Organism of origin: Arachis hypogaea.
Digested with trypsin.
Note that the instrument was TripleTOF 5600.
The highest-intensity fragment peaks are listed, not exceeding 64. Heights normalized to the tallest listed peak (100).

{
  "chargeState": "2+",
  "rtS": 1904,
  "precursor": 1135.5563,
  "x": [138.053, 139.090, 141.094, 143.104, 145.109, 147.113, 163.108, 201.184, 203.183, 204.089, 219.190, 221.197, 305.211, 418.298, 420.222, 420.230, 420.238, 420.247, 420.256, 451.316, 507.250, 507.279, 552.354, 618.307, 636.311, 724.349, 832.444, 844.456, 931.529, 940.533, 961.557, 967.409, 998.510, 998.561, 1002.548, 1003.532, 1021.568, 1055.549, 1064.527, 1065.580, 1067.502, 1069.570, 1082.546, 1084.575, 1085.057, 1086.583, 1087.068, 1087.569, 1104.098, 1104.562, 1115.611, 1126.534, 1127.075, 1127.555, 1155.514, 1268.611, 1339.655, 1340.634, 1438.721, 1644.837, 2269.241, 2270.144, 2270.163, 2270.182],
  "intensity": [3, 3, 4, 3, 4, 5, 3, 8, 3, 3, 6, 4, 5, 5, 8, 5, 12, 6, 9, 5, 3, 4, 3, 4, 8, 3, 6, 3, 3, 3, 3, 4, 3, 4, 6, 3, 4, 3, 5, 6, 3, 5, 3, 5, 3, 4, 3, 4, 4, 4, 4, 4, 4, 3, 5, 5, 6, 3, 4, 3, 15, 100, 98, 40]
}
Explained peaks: y6+ 724.349, y10+ 1155.514, y11+ +L 1268.611, y12+ +A 1339.655, y13+ +V 1438.721, b1+ +(+304.21)-N(+0.98) 420.238, b2+ +S 507.279, b3+ +E 636.311, b5+ +PV 832.444, b6+ +V 931.529, b7+ +A 1002.548, b8+ +L 1115.611, b3-H2O+ 618.307, precursor-NH3++ 1127.075, precursor+ 2270.144
Likeliest peptide: (+304.21)-N(+0.98)SEPVVALSTGWYNQGSR (prob. 0.90)
Modifications: an iTRAQ 8-plex tag on the N-terminus and deamidation on N1
Calculated mass: 2269.1282 Da
Share of listed intensity explained: 34%
Backbone bonds with an ion: 8 of 17
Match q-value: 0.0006
Neutral mass: 2269.098 Da
Stretches of unproven order: P4-V5, S9-W12, Y13-R18